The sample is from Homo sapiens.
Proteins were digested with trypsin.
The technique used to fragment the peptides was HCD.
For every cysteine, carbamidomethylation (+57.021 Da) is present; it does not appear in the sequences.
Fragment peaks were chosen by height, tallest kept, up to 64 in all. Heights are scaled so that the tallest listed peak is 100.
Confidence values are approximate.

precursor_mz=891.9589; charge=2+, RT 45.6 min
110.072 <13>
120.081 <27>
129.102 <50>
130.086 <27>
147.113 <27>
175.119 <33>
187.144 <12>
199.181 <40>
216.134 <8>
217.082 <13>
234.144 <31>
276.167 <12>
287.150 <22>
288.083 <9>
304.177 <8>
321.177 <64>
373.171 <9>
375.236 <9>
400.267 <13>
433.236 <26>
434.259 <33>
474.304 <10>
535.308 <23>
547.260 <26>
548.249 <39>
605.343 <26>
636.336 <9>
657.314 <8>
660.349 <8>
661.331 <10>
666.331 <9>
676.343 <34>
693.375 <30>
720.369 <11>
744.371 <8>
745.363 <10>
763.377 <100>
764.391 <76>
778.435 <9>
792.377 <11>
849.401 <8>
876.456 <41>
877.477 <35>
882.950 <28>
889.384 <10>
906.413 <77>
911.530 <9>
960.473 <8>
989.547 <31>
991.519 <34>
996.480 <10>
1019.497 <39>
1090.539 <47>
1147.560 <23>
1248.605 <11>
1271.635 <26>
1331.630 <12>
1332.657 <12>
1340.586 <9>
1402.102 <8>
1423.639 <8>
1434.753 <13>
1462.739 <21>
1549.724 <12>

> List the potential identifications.
FRQ[Deamidated]DLMNIAGTTLSSK [good]

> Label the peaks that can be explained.
  120.08 imm(F)
  129.10 y1-H2O
  130.09 y1-NH3
  147.11 y1
  216.13 y2-H2O
  234.14 y2
  287.15 b2-NH3
  304.18 b2
  321.18 y3
  434.26 y4
  535.31 y5
  548.25 b4
  661.33 b5
  666.33 b12-H2O++
  676.34 y7-NH3
  693.38 y7
  792.38 b6
  882.95 parent-H2O++
  889.38 b7-NH3
  906.41 b7
  1019.50 b8
  1090.54 b9
  1147.56 b10
  1248.61 b11
  1331.63 b12-H2O
  1462.74 b13

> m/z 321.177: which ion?
The peak at m/z 321.177 comes from y3, that is, the last 3 residues (SSK), charge 1+.

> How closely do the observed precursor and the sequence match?
The m/z calculates to 891.9564, so the error is +2.8 ppm.

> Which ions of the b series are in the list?
b2, b4, b5, b6, b7, b8, b9, b10, b11 and b13.